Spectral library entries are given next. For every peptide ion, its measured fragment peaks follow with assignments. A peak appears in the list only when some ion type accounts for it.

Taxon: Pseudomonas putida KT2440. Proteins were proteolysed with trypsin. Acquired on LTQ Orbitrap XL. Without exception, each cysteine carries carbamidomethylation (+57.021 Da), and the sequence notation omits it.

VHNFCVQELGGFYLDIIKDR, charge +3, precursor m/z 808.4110
175.119  0.21 y1, 237.134  0.93 b2, 351.177  0.20 b3, 418.241  0.19 y3, 507.727  0.05 b8(2+), 518.292  0.11 y8(2+), 531.324  0.30 y4, 644.405  0.33 y5, 658.272  0.20 b5, 757.339  0.23 b6
759.438  0.63 y6, 872.515  0.47 y7, 885.393  0.12 b7, 1014.440  0.41 b8, 1035.585  0.52 y8, 1094.038  0.22 y18(2+), 1239.667  0.21 y10, 1241.574  0.13 b11, 1296.690  1.00 y11, 1409.783  0.20 y12
1538.825  0.05 y13
How sure: secure

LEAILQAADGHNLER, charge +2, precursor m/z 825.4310
175.118  0.22 y1, 243.133  0.47 b2, 314.171  1.00 b3, 399.259  0.17 a4, 427.253  0.35 b4, 612.306  0.09 y11(2+), 617.311  0.19 b12(2+), 704.369  0.07 y13(2+), 725.369  0.34 y6, 840.396  0.20 y7
911.431  0.40 y8, 982.468  0.55 y9, 1093.499  0.08 y10-17, 1110.525  0.55 y10, 1223.612  0.59 y11
How sure: secure

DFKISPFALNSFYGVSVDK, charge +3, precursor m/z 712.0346
228.134  0.18 internal LN, 235.108  0.21 a2, 245.130  0.05 internal PF, 262.140  0.26 y2, 448.240  0.64 y4, 591.314  0.22 b5, 604.330  0.77 y6, 767.393  1.00 y7, 835.432  0.30 b7, 906.470  0.86 b8
914.457  0.35 y8, 1001.491  0.45 y9, 1098.511  0.17 y10-17, 1115.532  0.48 y10
How sure: secure